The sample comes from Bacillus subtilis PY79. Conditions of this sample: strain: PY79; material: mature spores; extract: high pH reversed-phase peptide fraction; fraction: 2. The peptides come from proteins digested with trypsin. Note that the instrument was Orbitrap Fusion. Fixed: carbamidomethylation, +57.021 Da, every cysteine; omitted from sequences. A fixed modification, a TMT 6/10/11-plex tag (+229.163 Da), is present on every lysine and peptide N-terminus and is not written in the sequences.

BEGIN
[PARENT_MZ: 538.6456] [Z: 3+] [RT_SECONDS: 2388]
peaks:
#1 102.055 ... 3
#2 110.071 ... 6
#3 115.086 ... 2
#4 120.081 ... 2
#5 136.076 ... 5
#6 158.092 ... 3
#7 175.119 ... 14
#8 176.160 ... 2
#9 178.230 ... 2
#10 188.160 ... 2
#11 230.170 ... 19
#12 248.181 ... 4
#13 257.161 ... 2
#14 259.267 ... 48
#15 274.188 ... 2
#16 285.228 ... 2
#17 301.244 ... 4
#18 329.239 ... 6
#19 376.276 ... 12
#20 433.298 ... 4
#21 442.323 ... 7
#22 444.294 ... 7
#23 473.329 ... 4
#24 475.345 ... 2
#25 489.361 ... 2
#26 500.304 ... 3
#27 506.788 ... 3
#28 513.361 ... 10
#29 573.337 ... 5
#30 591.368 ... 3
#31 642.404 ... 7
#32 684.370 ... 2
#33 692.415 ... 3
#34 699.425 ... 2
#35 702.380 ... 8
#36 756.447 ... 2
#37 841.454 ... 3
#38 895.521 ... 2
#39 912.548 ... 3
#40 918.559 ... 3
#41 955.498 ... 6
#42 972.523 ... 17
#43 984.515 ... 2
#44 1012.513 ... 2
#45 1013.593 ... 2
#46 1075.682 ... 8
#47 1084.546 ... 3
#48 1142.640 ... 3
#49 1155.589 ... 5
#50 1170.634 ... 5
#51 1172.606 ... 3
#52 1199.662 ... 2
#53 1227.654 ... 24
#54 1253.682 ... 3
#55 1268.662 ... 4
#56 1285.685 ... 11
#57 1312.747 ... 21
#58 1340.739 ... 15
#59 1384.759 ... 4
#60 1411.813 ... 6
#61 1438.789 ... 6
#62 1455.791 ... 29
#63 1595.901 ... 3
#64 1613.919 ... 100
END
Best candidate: VLAEGGREEGIVR (prob. 50%) or VLAEGGREEGLVR (prob. 50%)
Precursor neutral mass: 1612.915 Da
Identified fragments, taking the likeliest candidate:
102.055,Imm-E
158.092,y1-NH3
175.119,y1
230.170,tag ion
257.161,y2-NH3
274.188,y2
301.244,a1
329.239,b1
442.323,b2
444.294,y4
513.361,b3
573.337,y5
642.404,b4
684.370,y6-H2O
699.425,b5
702.380,y6
756.447,b6
841.454,y7-NH3
895.521,b7-NH3
912.548,b7
955.498,y9-NH3
972.523,y9
1084.546,y10-NH3
1142.640,a9
1170.634,b9
1172.606,y11
1199.662,a10
1227.654,b10
1268.662,y12-NH3
1285.685,y12
1312.747,a11
1340.739,b11
1613.919,parent